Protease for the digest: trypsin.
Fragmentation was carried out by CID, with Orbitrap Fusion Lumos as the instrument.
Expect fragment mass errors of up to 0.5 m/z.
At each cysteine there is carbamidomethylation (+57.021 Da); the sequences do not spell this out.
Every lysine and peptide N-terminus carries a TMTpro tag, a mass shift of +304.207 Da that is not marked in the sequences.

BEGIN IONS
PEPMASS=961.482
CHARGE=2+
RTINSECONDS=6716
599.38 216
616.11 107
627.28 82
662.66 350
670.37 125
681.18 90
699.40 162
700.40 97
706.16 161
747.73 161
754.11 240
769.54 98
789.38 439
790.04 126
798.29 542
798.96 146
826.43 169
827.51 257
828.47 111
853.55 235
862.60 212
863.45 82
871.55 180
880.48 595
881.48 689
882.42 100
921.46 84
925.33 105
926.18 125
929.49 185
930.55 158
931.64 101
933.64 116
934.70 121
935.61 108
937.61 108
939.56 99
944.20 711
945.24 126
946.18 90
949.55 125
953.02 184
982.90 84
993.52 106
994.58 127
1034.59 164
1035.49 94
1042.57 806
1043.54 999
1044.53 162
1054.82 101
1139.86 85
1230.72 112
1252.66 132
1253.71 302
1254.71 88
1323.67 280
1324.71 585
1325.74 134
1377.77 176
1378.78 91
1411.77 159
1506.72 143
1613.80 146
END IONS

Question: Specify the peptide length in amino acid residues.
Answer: The peptide is 14 residues long.

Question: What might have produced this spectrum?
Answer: FDTTCLPLASTTQY, probability 99%

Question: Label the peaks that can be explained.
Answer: 599.38 -> y5, 670.37 -> y6, 769.54 -> b4, 880.48 -> y8, 929.49 -> b5, 993.52 -> y9, 1042.57 -> b6, 1252.66 -> b8, 1323.67 -> b9